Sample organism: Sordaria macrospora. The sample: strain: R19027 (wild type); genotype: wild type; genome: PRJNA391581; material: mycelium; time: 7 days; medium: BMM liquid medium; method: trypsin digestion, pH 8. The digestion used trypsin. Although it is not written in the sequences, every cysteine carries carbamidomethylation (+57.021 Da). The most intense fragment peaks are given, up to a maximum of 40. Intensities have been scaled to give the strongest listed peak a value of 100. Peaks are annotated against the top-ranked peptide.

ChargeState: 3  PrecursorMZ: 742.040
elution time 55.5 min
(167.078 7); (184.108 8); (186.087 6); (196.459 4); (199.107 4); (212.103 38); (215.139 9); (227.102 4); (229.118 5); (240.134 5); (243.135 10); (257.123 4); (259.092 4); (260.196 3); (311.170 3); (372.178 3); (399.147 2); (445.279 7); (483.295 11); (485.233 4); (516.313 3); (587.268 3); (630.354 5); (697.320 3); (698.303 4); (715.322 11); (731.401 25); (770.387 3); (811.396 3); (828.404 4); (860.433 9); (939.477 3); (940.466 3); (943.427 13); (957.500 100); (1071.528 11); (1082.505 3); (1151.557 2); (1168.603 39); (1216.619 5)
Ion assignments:
260.196 → y2
445.279 → y4
516.313 → y5
630.354 → y6
731.401 → y7
860.433 → y8
957.500 → y9
1071.528 → y10
1168.603 → y11
243.135 → b2
372.178 → b3
587.268 → b6
715.322 → b7
828.404 → b8
943.427 → b9
939.477 → y9-H2O
940.466 → y9-NH3
1151.557 → y11-NH3
697.320 → b7-H2O
698.303 → b7-NH3
811.396 → b8-NH3
215.139 → a2
184.108 → internal PN-CO
186.087 → internal GQ
199.107 → internal PE-CO
212.103 → internal PN
227.102 → internal PE
229.118 → internal ID
257.123 → internal AGQ
259.092 → internal EE
Best candidate: LEESAGQIDIPNPETNAGQIK [99%]
Mods: none
Formula: C94H154N26O36
Calculated monoisotopic mass: 2223.1019 Da
Bond coverage: 15 of 20
Protein: Uncharacterized protein (SMACR_00848, A0A8S9A496)
Location: 300-320
Stretches of unproven order: L1-E2, S4-G6, G18-Q19, I20-K21